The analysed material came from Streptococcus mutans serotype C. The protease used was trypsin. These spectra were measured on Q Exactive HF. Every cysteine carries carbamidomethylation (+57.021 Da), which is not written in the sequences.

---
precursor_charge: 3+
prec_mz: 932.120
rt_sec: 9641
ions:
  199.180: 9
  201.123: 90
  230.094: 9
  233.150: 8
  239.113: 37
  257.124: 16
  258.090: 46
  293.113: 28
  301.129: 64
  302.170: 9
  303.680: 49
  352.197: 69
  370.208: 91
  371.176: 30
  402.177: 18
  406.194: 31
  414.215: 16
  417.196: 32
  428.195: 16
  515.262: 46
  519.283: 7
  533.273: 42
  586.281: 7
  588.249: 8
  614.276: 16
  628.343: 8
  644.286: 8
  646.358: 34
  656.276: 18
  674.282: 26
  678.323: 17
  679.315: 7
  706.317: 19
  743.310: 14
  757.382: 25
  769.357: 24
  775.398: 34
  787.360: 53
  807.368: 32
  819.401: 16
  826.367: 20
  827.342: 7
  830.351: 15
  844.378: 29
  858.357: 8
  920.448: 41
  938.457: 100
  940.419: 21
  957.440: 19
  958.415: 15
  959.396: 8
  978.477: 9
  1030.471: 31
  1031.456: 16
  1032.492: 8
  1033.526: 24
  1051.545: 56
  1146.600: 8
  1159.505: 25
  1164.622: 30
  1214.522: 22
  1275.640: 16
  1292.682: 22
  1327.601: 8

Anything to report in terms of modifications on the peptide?
Nope.

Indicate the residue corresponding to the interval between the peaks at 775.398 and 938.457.
The peaks are 163.059 apart, matching tyrosine (Y) with residue mass 163.063.

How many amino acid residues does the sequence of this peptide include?
Peptide length = 23 residues.

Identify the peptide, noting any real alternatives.
1. SITDPCLGWENTQQLIYEIYHTL	very high

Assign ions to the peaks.
233.150	y2
370.208	y3
533.273	y4
646.358	y5
775.398	y6
938.457	y7
1051.545	y8
1164.622	y9
1292.682	y10
201.123	b2
302.170	b3
417.196	b4
674.282	b6
787.360	b7
844.378	b8
1030.471	b9
1159.505	b10
352.197	y3-18
515.262	y4-18
628.343	y5-18
757.382	y6-18
920.448	y7-18
1033.526	y8-18
1146.600	y9-18
1275.640	y10-17
656.276	b6-18
769.357	b7-18
826.367	b8-18
230.094	internal PC-28
239.113	internal HT
257.124	internal QQ
258.090	internal PC
293.113	internal YE
301.129	internal YH
371.176	internal PCL
402.177	internal YHT
406.194	internal IYE
414.215	internal IYH
428.195	internal PCLG
519.283	internal LIYE
614.276	internal PCLGW

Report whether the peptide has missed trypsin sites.
No site was missed.

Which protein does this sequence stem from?
Phospho-2-dehydro-3-deoxyheptonate aldolase (IGS65_009270, A0AAX1K274), residues 319 to 341.

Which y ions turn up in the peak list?
y2, y3, y4, y5, y6, y7, y8, y9 and y10.